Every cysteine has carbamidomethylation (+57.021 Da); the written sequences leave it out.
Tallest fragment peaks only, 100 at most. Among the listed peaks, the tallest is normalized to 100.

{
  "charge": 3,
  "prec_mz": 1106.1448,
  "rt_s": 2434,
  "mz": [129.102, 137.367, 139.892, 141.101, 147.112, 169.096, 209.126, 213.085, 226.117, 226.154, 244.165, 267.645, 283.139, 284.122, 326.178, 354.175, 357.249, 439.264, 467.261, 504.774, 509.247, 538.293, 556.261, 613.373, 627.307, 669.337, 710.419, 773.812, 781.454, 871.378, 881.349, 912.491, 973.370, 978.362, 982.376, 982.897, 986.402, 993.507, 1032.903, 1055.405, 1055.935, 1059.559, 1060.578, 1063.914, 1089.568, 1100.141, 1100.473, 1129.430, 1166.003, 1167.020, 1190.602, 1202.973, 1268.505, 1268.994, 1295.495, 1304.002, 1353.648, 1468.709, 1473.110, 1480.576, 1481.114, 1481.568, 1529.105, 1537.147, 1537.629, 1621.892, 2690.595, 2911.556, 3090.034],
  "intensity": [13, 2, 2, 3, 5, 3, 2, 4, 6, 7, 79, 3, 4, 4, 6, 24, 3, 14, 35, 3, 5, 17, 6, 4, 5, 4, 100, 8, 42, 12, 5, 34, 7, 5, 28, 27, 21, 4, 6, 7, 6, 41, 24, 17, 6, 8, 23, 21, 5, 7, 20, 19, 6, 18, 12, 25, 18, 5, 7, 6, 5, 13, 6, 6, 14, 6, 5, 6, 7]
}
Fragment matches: 147.11: y1 | 244.17: y2 | 357.25: y3 | 613.37: y7 | 710.42: y8 | 781.45: y9 | 912.49: y10 | 1059.56: y11 | 1190.60: y12 | 1353.65: y13 | 1468.71: y14 | 1166.00: y22^2 | 169.10: b2 | 284.12: b3 | 627.31: b6 | 871.38: b8 | 986.40: b9 | 881.35: b16^2 | 982.38: b18^2 | 1063.91: b19^2 | 1129.43: b20^2 | 1202.97: b21^2 | 1268.51: b22^2 | 1304.00: b23^2 | 1480.58: b28^2 | 1537.15: b29^2 | 129.10: y1-H2O | 226.15: y2-H2O | 973.37: b18-H2O^2 | 1055.41: b19-NH3^2 | 1295.50: b23-NH3^2 | 141.10: a2 | 1100.14: precursor-H2O^3 | 1100.47: precursor-NH3^3 | 213.09: int PD | 226.12: int APG | 283.14: int PGAG | 354.18: int PGAGA | 467.26: int PGAGAI
Possible sequences:
  APDTNKEDDSKDNDSESDYMFMAPGAGAIPK: 0.99
Theoretical neutral mass: 3315.4184 Da | Bond coverage: 17 of 30 | Protein match: Insulin receptor substrate 4 (IRS4, O14654) | Residues: 761-791 | Residues whose order the peaks leave open: A1-P2, T4-K6, E7-D8, S10-E16, G25-A28

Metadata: Sample: Homo sapiens. enzyme=trypsin. The data were collected using HCD fragmentation.